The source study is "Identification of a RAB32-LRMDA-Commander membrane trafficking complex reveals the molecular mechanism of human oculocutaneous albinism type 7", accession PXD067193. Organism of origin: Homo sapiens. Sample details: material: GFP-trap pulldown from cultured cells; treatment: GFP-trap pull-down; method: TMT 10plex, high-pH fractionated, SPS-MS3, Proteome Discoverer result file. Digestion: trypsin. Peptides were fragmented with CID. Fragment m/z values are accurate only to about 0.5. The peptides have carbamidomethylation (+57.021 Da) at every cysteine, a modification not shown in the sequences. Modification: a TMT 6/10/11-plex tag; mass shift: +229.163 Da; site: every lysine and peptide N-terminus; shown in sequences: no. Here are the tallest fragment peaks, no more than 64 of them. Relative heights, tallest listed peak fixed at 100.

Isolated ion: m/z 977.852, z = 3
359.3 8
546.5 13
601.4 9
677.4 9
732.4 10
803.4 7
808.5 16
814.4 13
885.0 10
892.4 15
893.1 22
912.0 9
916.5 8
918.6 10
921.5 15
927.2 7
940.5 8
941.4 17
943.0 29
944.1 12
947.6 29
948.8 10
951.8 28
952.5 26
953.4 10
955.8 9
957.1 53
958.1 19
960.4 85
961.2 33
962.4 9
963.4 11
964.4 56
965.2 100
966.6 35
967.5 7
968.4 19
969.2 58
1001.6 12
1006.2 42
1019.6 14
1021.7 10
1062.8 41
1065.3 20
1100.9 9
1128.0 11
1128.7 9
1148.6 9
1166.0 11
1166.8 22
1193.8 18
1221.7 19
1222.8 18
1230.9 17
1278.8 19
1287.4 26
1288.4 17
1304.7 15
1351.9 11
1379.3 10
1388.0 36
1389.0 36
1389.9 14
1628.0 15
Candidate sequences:
- EIEMASEERPPAQALEIMMGLK | 0.99
Modifications: only the fixed ones
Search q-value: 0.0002
Organism: Homo sapiens
Measured neutral mass: 2930.534 Da
Residues whose order the peaks leave open: P10-A14, G20-L21
Peaks accounted for:
546.5 → y3
677.4 → y4
808.5 → y5
921.5 → y6
1628.0 → y13
814.4 → y13++
892.4 → y14++
957.1 → y15++
1021.7 → y16++
1065.3 → y17++
1100.9 → y18++
1166.0 → y19++
1230.9 → y20++
1287.4 → y21++
601.4 → b3
732.4 → b4
803.4 → b5
1019.6 → b7
1148.6 → b8
1304.7 → b9
885.0 → b14++
941.4 → b15++
1006.2 → b16++
1062.8 → b17++
1128.0 → b18++
1193.8 → b19++
1278.8 → b21++
1001.6 → b7-H2O